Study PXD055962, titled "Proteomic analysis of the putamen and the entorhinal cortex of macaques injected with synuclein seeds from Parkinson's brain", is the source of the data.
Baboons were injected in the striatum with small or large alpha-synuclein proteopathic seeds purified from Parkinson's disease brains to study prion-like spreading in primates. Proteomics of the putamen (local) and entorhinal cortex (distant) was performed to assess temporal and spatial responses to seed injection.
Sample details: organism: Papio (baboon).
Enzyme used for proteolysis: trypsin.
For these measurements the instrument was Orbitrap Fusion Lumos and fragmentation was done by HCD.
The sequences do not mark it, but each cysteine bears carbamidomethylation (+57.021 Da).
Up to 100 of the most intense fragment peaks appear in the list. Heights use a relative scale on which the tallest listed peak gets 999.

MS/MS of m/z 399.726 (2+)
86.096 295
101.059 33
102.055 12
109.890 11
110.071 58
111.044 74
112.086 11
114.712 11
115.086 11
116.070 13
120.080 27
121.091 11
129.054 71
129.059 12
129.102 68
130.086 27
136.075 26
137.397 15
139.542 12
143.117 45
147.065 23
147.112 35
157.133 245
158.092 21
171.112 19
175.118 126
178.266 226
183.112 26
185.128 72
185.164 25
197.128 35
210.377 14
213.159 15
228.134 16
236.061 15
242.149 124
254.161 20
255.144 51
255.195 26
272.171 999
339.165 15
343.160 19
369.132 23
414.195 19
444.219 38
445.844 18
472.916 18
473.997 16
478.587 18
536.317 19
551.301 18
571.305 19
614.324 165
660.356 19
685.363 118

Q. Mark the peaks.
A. y1 +R = 175.118, y2 +P = 272.171, y4 +GD = 444.219, y6 +GL = 614.324, y7 +A = 685.363, b2 +LA = 185.128, b3 +G = 242.149, y1-NH3 = 158.092, y2-H2O = 254.161, y2-NH3 = 255.144, a2 = 157.133, int. GL-CO = 143.117, int. GL = 171.112, int. GLG = 228.134, int. GLGD = 343.160, immonium L/I = 86.096, immonium R-NH3 = 112.086

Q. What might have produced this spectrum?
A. LAGLGDPR (confidence 99%)

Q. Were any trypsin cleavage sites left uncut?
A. No site was missed.

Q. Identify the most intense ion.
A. For m/z 272.171, the assignment is y2: the last 2 residues (PR), charge 1+.